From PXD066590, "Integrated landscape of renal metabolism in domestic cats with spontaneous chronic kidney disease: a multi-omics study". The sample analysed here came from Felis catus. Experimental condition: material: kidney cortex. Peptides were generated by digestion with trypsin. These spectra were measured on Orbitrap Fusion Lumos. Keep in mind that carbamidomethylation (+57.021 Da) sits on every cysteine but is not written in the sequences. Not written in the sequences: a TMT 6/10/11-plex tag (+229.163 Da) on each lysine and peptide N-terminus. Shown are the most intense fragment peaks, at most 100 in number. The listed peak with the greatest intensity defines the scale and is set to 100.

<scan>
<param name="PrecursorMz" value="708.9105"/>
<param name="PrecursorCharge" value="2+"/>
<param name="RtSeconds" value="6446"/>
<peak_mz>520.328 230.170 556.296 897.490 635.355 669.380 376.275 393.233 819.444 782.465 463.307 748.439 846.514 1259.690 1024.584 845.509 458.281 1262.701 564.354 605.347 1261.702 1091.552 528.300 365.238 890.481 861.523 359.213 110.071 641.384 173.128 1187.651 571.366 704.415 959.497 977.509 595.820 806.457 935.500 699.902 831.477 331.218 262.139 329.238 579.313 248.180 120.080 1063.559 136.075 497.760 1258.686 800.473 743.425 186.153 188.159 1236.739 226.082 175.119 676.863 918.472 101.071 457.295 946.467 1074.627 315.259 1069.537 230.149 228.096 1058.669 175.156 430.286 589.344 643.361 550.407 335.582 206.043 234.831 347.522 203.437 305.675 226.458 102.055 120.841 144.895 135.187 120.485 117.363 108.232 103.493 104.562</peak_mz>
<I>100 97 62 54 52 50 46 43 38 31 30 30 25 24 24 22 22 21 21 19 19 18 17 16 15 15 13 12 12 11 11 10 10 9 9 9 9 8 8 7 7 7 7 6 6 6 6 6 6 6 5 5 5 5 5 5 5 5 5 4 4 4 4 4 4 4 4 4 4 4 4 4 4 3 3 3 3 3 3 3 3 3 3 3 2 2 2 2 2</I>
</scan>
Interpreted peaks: 376.275 = y1 | 463.307 = y2 | 520.328 = y3 | 635.355 = y4 | 748.439 = y5 | 861.523 = y6 | 1024.584 = y7 | 393.233 = b1 | 556.296 = b2 | 669.380 = b3 | 782.465 = b4 | 897.490 = b5 | 365.238 = a1 | 528.300 = a2 | 641.384 = a3 | 699.902 = precursor-H2O^2 | 136.075 = imm. Y | 230.170 = tag ion
Match: YYILN[Deamidated]GSK (prob. 99%)
Mods: deamidation on N5
Elemental formula: C61[13C]8H107N11[15N]2O18
Error: -0.1 ppm
Matched intensity: 55%
Cleavages seen: 7 of 7
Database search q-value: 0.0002
Organism: Felis catus
Precursor neutral mass: 1415.806 Da
Residues the ladder does not order: none